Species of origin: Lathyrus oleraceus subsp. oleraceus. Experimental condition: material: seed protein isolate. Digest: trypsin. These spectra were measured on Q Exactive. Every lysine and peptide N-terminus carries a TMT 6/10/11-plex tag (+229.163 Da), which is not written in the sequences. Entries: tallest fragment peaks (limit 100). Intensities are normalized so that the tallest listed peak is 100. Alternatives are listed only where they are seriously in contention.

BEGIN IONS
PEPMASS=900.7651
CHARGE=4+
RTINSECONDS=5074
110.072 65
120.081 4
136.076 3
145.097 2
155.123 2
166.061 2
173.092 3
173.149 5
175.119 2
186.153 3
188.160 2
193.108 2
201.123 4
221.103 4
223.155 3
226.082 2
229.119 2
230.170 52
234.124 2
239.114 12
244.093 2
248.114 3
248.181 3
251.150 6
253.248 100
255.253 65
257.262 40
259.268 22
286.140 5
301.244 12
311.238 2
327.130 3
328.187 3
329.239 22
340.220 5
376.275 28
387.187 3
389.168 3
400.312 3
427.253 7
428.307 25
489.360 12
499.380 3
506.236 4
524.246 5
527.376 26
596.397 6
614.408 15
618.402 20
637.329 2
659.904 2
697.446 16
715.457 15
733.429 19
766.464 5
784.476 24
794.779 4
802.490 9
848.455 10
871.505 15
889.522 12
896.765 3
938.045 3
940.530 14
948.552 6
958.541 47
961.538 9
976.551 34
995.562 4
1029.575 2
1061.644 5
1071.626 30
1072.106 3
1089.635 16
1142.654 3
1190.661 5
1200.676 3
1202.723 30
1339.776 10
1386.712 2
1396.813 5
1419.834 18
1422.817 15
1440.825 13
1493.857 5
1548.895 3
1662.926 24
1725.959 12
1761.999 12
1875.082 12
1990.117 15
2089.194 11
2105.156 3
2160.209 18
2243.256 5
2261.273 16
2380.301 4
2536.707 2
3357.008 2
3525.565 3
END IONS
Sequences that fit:
* VVVSTSSSLLHTAVDLVNETKLDDEIK (prob. 0.99)
Molecular formula: C150[13C]12H274N35[15N]3O52
Mass error: +1.0 ppm
Explained intensity: 72%
Bonds covered: 26 of 26
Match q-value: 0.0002
Neutral mass: 3599.031 Da
Order not fixed by the main ion series: none
Annotated peaks:
m/z 110.072: Imm-H
m/z 230.170: intact tag
m/z 958.541: b8-H2O
m/z 976.551: b8
m/z 1202.723: b10
m/z 1071.626: b9-H2O
m/z 376.275: y1
m/z 527.376: b3
m/z 428.307: b2
m/z 784.476: b6-H2O
m/z 1662.926: y10
m/z 329.239: b1
m/z 618.402: y3
m/z 733.429: y4
m/z 2160.209: y15
m/z 1419.834: y8
m/z 2261.273: y16
m/z 697.446: b5-H2O
m/z 1089.635: b9
m/z 1990.117: y13
m/z 614.408: b4
m/z 1422.817: b12-H2O
m/z 871.505: b7-H2O
m/z 715.457: b5
m/z 1440.825: b12
m/z 239.114: int HT
m/z 1725.959: b15
m/z 1761.999: y11
m/z 489.360: y2
m/z 301.244: a1
m/z 1875.082: y12
m/z 889.522: b7
m/z 2089.194: y14
m/z 1339.776: b11
m/z 848.455: y5
m/z 961.538: y6
m/z 802.490: b6
m/z 427.253: int VDLV
m/z 251.150: int LH
m/z 948.552: a8
m/z 596.397: b4-H2O
m/z 286.140: int AVD
m/z 1061.644: a9
m/z 2243.256: y16-H2O
m/z 1493.857: b13-H2O
m/z 1190.661: y17-H2O^2
m/z 995.562: y13^2
m/z 221.103: int HT-H2O
m/z 2380.301: y17-H2O
m/z 201.123: int SL
m/z 173.092: int TA
m/z 328.187: int VDL
m/z 387.187: int TAVD
m/z 223.155: int LH-CO
m/z 1200.676: p^3
m/z 499.380: a3
m/z 400.312: a2
m/z 1548.895: y9
m/z 938.045: y12^2
m/z 1072.106: y15-NH3^2
m/z 659.904: y7^2
m/z 226.082: int NE-H2O
m/z 229.119: int DL
m/z 244.093: int NE
m/z 145.097: int TA-CO